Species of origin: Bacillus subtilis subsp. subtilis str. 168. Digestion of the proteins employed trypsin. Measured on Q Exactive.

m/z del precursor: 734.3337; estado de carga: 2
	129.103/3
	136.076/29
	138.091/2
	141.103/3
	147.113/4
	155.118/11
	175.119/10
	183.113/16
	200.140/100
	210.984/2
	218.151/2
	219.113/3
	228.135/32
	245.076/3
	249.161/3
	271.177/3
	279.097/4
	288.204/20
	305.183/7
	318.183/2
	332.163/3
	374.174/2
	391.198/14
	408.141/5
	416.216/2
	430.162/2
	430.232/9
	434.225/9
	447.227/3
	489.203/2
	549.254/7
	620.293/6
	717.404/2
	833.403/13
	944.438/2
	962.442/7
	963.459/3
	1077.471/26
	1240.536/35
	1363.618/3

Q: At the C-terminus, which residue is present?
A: Lysine [K].

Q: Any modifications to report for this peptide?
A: No modifications to list.

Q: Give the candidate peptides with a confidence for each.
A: NLYDEVNADESAK, probability 0.99

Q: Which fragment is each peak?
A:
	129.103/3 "y1-H2O"
	136.076/29 "imm(Y)"
	138.091/2 "unknown"
	141.103/3 "unknown"
	147.113/4 "y1"
	155.118/11 "unknown"
	175.119/10 "unknown"
	183.113/16 "unknown"
	200.140/100 "a2"
	210.984/2 "unknown"
	218.151/2 "y2"
	219.113/3 "unknown"
	228.135/32 "b2"
	245.076/3 "int. DE"
	249.161/3 "unknown"
	271.177/3 "unknown"
	279.097/4 "int. YD"
	288.204/20 "unknown"
	305.183/7 "y3"
	318.183/2 "unknown"
	332.163/3 "unknown"
	374.174/2 "b3-NH3"
	391.198/14 "b3"
	408.141/5 "int. YDE"
	416.216/2 "y4-H2O"
	430.162/2 "unknown"
	430.232/9 "unknown"
	434.225/9 "y4"
	447.227/3 "unknown"
	489.203/2 "b4-NH3"
	549.254/7 "y5"
	620.293/6 "y6"
	717.404/2 "unknown"
	833.403/13 "y8"
	944.438/2 "y9-H2O"
	962.442/7 "y9"
	963.459/3 "unknown"
	1077.471/26 "y10"
	1240.536/35 "y11"
	1363.618/3 "unknown"

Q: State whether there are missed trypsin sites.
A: There are none.